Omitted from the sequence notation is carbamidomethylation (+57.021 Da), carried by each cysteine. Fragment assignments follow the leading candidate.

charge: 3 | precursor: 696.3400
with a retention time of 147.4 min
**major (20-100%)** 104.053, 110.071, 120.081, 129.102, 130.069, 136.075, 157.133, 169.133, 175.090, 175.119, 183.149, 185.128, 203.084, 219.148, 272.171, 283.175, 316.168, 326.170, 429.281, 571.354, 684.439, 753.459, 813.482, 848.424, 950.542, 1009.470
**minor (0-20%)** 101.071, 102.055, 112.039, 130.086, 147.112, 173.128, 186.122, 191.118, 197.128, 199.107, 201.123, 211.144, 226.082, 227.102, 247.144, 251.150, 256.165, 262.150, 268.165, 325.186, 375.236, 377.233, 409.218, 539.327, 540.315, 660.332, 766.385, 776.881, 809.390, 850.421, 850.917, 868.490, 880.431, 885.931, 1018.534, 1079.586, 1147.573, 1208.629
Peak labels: 175.119 [y1] | 262.150 [y2] | 375.236 [y3] | 571.354 [y5] | 684.439 [y6] | 813.482 [y7] | 950.542 [y8] | 1079.586 [y9] | 1208.629 [y10] | 776.881 [y13^2] | 850.421 [y14^2] | 885.931 [y15^2] | 203.084 [b2] | 316.168 [b3] | 660.332 [y11-NH3^2] | 175.090 [a2] | 256.165 [ALA internal] | 101.071 [Imm-Q] | 102.055 [Imm-E] | 104.053 [Imm-M] | 110.071 [Imm-H] | 120.081 [Imm-F] | 850.917 [y14^2 iso1]
Peptide candidates:
* MALAFSEQEEHELPVLSR isolated at M+1 (confidence 90%)
Mods: none
Molecular formula: C91H144N24O30S
Matched intensity: 44%
Cleavages seen: 13 of 17
Protein match: SAM and SH3 domain-containing protein 3 (SASH3, O75995)
Protein positions: 126-143
Order not fixed by the main ion series: M1-A2, S6-Q8, P14-V15

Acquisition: Derived from Homo sapiens. Experimental condition: material: peripheral blood mononuclear cells; treatment: inflammatory stimulation plus dexamethasone; extract: cytoplasmic proteins. The protease used was trypsin. Frag. method: HCD.